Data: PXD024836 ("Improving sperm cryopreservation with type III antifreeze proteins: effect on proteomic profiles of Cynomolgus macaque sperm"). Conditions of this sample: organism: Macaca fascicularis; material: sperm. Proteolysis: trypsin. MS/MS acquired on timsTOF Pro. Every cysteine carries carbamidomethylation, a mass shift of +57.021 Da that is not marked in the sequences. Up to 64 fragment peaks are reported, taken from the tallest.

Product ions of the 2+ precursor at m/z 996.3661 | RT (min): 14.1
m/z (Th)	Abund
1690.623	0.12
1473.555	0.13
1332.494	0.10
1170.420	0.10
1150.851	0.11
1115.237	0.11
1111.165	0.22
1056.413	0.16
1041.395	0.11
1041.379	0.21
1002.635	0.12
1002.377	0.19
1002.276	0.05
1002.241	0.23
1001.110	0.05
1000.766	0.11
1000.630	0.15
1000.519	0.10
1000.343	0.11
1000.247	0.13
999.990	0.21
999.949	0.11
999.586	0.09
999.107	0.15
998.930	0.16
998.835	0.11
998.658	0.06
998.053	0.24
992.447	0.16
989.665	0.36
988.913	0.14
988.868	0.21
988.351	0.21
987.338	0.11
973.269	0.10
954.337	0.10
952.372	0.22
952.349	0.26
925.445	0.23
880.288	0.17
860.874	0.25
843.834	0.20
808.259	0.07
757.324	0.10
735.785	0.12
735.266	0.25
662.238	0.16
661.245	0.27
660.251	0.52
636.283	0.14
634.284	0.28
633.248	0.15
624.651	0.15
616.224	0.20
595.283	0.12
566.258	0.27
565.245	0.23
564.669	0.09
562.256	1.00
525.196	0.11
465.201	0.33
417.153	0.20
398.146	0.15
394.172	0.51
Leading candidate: CPPN[Ammonia-loss]AHYESCACPASCK (prob. 0.35)
Observed mass: 1990.718 Da
Fragment ions:
  394.172 y3 +SCK
  562.256 y5 +PA
  1332.494 y11
  660.251 b6
  952.349 b8 +YE